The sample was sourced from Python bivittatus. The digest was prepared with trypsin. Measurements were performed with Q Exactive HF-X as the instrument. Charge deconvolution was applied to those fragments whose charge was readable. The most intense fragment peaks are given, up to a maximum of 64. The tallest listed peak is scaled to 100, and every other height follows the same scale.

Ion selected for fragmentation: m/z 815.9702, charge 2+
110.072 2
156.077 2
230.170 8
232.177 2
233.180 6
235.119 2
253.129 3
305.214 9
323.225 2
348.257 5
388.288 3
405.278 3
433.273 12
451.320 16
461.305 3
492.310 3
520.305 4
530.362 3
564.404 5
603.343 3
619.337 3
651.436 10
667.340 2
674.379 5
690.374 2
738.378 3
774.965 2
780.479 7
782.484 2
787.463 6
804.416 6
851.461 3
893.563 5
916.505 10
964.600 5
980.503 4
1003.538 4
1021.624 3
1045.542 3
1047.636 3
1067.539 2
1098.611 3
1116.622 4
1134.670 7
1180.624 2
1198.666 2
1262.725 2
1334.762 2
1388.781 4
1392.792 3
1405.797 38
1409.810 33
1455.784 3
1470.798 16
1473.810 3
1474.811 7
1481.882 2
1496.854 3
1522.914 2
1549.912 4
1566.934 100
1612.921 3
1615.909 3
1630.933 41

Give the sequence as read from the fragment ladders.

The precursor appears at m/z 815.9702 with charge 2+; its neutral mass is 1629.926 Da.

y ladder as read from the C-terminus, with water plus a proton (19.018) as the base:
y1 451.320: +432.302 = K(+304.21)
y2 564.404: +113.084 = L/I
y3 651.436: +87.032 = S
y4 780.479: +129.043 = E
y5 893.563: +113.084 = L/I
y6 964.600: +71.037 = A
y8 1198.666: +234.066 = a mass that would fit M(+15.99) + S
End of the y ladder to MH+: 432.27 = Q with the terminal +304.21

Starting from a proton (1.007), the b series reads from the N-terminus:
b1 433.273: +432.266 = Q with the terminal +304.21
b2 520.305: +87.032 = S
b3 667.340: +147.035 = M(+15.99)
b4 738.378: +71.038 = A
b5 851.461: +113.083 = L/I
b6 980.503: +129.042 = E
b7 1067.539: +87.036 = S
b8 1180.624: +113.085 = L/I
Last b ion to MH+ minus water: 432.30 = K(+304.21)

The peptide matched here is (+304.21)-QSM(+15.99)ALESLK(+304.21); its mass is calculated as 1629.926 Da. These steps cannot tell L from I.

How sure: 99%
Interpreted peaks:
305.214 → intact tag
405.278 → a1
433.273 → b1
451.320 → y1
492.310 → a2
520.305 → b2
564.404 → y2
603.343 → b3-CH4SO
651.436 → y3
667.340 → b3
674.379 → b4-CH4SO
738.378 → b4
780.479 → y4
787.463 → b5-CH4SO
851.461 → b5
893.563 → y5
916.505 → b6-CH4SO
964.600 → y6
980.503 → b6
1003.538 → b7-CH4SO
1047.636 → y7-CH4SO
1067.539 → b7
1116.622 → b8-CH4SO
1134.670 → y8-CH4SO
1180.624 → b8
1198.666 → y8
1630.933 → parent